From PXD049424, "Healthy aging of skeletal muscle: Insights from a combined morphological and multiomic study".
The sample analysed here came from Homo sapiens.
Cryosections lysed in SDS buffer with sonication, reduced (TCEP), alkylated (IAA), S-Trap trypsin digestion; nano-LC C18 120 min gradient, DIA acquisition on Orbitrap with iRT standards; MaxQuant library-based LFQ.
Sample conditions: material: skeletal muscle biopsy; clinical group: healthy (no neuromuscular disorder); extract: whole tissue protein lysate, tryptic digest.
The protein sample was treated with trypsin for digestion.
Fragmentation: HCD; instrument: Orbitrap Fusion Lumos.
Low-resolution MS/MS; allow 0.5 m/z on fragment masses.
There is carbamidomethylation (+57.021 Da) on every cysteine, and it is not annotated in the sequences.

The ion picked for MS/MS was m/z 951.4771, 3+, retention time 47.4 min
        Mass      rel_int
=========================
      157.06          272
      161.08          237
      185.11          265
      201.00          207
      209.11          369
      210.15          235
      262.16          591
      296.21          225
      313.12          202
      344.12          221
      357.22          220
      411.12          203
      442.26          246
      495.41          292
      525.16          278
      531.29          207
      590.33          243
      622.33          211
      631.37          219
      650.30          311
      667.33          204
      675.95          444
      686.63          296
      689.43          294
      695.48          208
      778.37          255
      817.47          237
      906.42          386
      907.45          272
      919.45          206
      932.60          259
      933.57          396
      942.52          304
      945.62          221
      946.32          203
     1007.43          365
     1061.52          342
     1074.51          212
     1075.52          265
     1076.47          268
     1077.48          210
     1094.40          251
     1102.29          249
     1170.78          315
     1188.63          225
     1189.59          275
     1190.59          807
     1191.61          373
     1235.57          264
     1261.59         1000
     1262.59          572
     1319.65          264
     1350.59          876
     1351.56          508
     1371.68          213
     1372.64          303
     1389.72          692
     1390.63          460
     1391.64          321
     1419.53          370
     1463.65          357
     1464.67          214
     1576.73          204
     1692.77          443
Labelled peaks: -
Assignment: unknown
Measured neutral mass: 2851.409 Da